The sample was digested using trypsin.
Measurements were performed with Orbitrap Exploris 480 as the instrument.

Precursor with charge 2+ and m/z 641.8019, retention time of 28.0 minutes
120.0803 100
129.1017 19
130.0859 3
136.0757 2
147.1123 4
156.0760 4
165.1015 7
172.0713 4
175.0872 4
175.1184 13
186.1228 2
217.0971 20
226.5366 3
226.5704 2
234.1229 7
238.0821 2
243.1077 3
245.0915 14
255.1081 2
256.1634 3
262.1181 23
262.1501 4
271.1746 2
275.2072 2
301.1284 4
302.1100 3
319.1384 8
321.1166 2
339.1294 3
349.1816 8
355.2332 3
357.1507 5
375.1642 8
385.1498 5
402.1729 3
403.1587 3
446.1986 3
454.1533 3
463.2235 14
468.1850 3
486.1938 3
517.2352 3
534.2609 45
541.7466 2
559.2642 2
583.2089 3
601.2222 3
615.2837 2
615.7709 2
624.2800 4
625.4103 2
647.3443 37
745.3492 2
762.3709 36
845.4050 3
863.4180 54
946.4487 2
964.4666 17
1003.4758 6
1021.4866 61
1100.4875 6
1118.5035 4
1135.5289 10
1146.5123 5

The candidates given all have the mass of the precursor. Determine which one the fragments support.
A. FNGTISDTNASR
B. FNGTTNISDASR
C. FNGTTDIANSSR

C, sequence FNGTTDIANSSR.

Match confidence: 0.99
Peaks accounted for: 175.12 = y1; 262.15 = y2; 349.18 = y3; 463.22 = y4; 534.26 = y5; 647.34 = y6; 762.37 = y7; 863.42 = y8; 964.47 = y9; 1021.49 = y10; 1135.53 = y11; 262.12 = b2; 319.14 = b3; 446.20 = y4-NH3; 517.24 = y5-NH3; 745.35 = y7-NH3; 845.41 = y8-H2O; 946.45 = y9-H2O; 1003.48 = y10-H2O; 1118.50 = y11-NH3; 559.26 = y11-H2O(2+); 245.09 = b2-NH3; 301.13 = b3-H2O; 302.11 = b3-NH3; 402.17 = b4-H2O; 403.16 = b4-NH3; 234.12 = a2; 172.07 = internal NG; 120.08 = Imm-F